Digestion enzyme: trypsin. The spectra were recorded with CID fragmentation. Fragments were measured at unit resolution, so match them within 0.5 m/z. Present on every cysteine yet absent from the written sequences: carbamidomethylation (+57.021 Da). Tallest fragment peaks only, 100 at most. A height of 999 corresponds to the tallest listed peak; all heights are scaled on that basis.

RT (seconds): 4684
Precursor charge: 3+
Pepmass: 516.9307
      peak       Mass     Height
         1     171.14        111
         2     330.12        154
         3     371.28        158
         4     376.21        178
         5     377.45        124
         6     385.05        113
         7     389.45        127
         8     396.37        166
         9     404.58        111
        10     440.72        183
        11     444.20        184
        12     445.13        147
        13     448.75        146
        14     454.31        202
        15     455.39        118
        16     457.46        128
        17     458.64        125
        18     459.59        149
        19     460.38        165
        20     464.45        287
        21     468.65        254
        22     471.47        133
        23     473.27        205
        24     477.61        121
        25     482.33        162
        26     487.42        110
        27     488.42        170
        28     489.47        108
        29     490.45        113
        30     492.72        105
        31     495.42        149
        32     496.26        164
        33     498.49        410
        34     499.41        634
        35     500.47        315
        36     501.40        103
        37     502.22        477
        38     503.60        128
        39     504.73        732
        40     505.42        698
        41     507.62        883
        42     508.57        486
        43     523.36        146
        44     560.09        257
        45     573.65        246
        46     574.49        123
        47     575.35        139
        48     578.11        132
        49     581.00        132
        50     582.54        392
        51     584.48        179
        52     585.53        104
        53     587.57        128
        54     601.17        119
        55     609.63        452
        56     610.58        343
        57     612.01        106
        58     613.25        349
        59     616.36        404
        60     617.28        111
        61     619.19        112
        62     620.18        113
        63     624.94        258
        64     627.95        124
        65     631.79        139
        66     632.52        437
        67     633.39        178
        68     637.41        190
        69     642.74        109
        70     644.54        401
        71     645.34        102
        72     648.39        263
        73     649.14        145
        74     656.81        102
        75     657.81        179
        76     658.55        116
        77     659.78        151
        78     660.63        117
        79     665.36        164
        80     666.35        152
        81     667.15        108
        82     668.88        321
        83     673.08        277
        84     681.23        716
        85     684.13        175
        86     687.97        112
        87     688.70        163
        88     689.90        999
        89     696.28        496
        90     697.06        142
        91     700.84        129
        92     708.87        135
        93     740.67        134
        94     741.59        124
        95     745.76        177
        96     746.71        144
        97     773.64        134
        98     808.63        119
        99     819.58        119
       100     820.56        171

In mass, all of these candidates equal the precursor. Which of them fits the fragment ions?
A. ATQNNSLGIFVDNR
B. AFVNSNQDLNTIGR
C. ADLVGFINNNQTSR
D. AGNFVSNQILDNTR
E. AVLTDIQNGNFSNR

E (AVLTDIQNGNFSNR). Matches (b and y ions) = 6 for A, 6 for B, 3 for C, 4 for D and 14 for E.

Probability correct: 99%
Assignments: b2+ (171.14), b7++ (371.28), y3+ (376.21), b10-H2O++ (504.73), y4+ (523.36), y10++ (582.54), b11++ (587.57), b6+ (613.25), y5+ (637.41), b13++ (687.97), y12++ (689.90)